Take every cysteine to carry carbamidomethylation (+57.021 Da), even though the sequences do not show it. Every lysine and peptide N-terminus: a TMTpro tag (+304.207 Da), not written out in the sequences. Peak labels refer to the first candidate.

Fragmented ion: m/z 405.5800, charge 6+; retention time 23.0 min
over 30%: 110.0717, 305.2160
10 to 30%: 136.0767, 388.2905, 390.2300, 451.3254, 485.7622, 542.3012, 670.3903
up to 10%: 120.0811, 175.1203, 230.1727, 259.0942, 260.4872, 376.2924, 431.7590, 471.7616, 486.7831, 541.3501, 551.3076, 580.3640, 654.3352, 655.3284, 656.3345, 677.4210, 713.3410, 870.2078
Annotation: 110.0717 is H immonium, 136.0767 is Y immonium, 305.2160 is tag ion, 376.2924 is a1, 451.3254 is y1, 485.7622 is b5++, 541.3501 is b2, 542.3012 is b6++, 580.3640 is y2, 670.3903 is b3, 677.4210 is y3
Best match: VHEHYLVHKPEK
Match confidence: 99%
Lower-ranked matches: n/a
Precursor mass error: +6.4 ppm
Bond coverage: 7 of 11
From protein: Quinone oxidoreductase-like protein 1 (Cryzl1, Q921W4)
Species: Mus musculus
Order taken from the database: V1-H2, H4-Y5, V7-K9

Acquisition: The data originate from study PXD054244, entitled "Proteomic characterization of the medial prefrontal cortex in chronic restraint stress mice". organism=Mus musculus. Experimental condition: material: medial prefrontal cortex. Proteins were subjected to digestion with trypsin. Instrument for these spectra: Orbitrap Fusion Lumos.